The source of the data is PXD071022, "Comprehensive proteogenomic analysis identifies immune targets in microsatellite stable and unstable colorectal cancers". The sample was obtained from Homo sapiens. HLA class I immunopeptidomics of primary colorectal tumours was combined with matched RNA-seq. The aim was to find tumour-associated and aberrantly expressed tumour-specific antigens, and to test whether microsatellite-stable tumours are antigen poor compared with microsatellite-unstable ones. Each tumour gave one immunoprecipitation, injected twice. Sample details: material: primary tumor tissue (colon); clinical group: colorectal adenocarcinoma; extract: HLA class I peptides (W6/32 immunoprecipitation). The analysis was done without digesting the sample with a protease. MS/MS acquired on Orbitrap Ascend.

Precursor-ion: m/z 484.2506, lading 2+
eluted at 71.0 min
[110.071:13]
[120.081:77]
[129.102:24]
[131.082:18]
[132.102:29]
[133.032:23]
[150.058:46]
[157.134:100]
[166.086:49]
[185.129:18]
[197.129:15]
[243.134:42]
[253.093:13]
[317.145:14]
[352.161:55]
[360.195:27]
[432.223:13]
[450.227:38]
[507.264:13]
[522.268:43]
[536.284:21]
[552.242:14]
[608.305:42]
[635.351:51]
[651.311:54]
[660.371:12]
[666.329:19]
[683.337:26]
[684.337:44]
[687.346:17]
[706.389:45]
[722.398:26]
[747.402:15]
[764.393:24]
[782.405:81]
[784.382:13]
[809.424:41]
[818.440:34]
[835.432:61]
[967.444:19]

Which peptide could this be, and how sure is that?
ASSSKFPLM (prob. 99%)

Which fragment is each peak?
150.058  y1
360.195  y3
507.264  y4
722.398  y6
809.424  y7
608.305  b6
818.440  b8
687.346  b7-H2O
131.082  a2
120.081  imm F

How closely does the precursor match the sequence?
The m/z should be 484.2495 in theory, so the error is +2.3 ppm.

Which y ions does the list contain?
y1, y3, y4, y6 and y7.

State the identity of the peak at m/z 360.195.
It is y3 at m/z 360.195: the last 3 residues (PLM), charge 1+.

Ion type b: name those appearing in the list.
b6 and b8.